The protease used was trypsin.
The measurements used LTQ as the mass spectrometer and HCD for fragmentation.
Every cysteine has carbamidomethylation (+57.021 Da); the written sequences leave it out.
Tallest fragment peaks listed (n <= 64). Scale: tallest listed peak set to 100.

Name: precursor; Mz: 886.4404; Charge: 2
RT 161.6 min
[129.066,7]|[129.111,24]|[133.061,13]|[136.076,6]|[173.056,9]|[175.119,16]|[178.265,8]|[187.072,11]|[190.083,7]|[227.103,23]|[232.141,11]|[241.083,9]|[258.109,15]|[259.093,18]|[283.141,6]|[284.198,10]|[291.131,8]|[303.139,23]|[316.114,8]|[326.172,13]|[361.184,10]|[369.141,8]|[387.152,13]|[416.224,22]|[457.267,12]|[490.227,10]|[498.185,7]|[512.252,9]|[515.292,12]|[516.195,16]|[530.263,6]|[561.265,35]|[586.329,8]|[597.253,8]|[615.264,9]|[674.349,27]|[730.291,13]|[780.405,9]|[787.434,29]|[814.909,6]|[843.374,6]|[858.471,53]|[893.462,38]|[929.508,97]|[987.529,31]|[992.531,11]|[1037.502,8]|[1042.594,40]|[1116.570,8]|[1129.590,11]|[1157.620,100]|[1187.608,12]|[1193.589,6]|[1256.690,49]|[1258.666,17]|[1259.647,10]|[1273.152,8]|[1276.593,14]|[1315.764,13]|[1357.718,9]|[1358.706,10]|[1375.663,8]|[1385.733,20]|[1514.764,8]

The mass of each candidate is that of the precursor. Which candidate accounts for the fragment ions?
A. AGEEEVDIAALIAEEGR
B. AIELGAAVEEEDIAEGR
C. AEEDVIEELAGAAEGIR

A (AGEEEVDIAALIAEEGR). Matched b and y ions per candidate: 21 for A, 3 for B and 1 for C.

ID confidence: near certain
Interpreted peaks: 1157.620: y(11) | 929.508: y(9) | 858.471: y(8) | 1256.690: y(12) | 1042.594: y(10) | 561.265: y(5) | 787.434: y(7) | 674.349: y(6) | 1385.733: y(13) | 259.093: int EE | 175.119: y(1) | 516.195: b(5) | 258.109: b(3) | 387.152: b(4) | 730.291: b(7) | 232.141: y(2) | 187.072: int GE | 490.227: y(4) | 361.184: y(3) | 615.264: b(6) | 241.083: int EE-H2O | 369.141: b(4)-H2O | 316.114: int GEE | 1514.764: y(14) | 597.253: b(6)-H2O | 129.066: b(2) | 498.185: b(5)-H2O | 843.374: b(8)